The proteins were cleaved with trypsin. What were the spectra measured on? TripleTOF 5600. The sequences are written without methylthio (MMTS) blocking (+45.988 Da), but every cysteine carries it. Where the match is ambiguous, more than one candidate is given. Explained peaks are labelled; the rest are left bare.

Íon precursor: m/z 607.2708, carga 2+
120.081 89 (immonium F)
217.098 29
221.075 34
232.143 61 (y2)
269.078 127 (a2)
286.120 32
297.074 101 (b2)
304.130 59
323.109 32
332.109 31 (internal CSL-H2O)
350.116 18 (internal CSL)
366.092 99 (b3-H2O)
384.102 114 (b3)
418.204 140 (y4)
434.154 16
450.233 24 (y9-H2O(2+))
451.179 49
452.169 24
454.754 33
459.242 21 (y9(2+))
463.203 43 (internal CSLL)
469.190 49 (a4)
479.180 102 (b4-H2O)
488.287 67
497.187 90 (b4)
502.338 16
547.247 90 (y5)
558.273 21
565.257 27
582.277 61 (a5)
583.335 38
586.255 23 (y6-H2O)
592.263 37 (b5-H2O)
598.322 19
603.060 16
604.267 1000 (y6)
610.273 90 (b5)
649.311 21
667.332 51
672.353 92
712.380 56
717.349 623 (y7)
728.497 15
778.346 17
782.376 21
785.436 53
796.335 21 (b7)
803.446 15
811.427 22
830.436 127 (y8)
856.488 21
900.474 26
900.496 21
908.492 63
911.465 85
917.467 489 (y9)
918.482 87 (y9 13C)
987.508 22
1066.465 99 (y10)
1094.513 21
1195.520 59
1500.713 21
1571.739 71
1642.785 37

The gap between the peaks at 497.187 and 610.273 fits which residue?
The step is 113.086; leucine or isoleucine (L/I) has residue mass 113.084 and matches it.

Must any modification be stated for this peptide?
No, none to report.

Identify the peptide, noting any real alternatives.
FCSLLGEGEGR
ID confidence: 99%

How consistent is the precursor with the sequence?
The theoretical m/z is 607.2706, which gives an error of +0.3 ppm.

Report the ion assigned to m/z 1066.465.
The identity of the m/z 1066.465 peak is y10: the last 10 residues (CSLLGEGEGR), charge 1+.

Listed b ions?
b2, b3, b4, b5 and b7.